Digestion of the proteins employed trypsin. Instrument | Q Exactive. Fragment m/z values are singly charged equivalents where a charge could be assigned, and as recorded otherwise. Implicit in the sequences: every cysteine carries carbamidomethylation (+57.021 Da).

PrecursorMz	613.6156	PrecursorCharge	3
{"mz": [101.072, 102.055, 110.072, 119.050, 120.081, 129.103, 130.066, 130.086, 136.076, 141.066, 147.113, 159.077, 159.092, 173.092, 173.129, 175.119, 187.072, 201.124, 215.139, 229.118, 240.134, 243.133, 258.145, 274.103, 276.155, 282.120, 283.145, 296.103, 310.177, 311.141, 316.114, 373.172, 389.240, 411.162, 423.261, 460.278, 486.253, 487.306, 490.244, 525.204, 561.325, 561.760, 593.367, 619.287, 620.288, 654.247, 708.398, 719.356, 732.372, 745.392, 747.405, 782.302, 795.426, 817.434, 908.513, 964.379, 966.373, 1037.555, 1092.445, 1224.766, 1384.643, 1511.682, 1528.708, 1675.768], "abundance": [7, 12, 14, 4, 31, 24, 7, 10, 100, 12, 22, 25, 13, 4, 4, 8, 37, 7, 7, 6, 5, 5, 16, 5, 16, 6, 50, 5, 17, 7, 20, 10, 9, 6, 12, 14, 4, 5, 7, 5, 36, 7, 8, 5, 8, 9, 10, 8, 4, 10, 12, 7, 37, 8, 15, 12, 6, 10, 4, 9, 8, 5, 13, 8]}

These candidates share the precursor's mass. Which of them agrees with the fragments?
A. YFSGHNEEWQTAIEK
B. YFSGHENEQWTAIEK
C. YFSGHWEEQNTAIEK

B, i.e. YFSGHENEQWTAIEK. Counting the matched b and y ions gives 10 for A, 12 for B and 9 for C.

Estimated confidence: 99%
Ion assignments:
| m/z | ion |
|---|---|
| 147.113 | y1 |
| 276.155 | y2 |
| 389.240 | y3 |
| 460.278 | y4 |
| 561.325 | y5 |
| 747.405 | y6 |
| 1384.643 | y11 |
| 1528.708 | y13 |
| 1675.768 | y14 |
| 311.141 | b2 |
| 964.379 | b8 |
| 1092.445 | b9 |
| 129.103 | y1-H2O |
| 130.086 | y1-NH3 |
| 258.145 | y2-H2O |
| 130.066 | y2-NH3^2 |
| 1511.682 | y13-NH3 |
| 283.145 | a2 |
| 173.092 | internal TA |
| 215.139 | internal IE-CO |
| 243.133 | internal IE |
| 282.120 | internal SGH |
| 411.162 | internal SGHE |
| 101.072 | immonium Q |
| 102.055 | immonium E |
| 110.072 | immonium H |
| 120.081 | immonium F |
| 136.076 | immonium Y |
| 159.092 | immonium W |